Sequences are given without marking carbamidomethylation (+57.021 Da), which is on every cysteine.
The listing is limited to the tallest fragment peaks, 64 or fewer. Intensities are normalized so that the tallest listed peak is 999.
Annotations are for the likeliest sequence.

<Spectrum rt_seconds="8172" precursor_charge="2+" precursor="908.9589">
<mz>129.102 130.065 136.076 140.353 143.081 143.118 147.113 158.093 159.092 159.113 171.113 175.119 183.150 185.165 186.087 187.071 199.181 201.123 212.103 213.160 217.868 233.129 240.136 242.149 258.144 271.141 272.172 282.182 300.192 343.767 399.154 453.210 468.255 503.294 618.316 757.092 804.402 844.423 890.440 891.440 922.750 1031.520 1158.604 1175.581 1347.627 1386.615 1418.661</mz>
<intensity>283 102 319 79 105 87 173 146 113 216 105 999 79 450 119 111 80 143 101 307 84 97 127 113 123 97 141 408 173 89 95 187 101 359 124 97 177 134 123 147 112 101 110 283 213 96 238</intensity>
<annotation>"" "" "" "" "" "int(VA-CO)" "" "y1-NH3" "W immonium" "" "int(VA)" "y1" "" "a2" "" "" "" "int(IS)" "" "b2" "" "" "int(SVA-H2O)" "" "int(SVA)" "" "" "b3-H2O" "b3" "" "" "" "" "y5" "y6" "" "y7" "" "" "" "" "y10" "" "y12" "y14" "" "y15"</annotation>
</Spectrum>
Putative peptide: VISVAGDGSGAVWDLASGR
Confidence: 0.90
Mods: none
Formula: C78H125N23O27
Monoisotopic mass: 1815.9115 Da
Explained intensity: 57%
Bond coverage: 10 of 18
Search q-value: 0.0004
Precursor neutral mass: 1815.903 Da

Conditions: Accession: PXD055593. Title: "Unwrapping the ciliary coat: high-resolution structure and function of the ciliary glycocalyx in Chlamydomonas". The biological material was derived from Chlamydomonas reinhardtii. Recorded for this sample: strain: M32; genotype: wild type; material: isolated cilia. The enzyme used for digestion was trypsin. Fragment spectra were generated by HCD and measured on Q Exactive HF.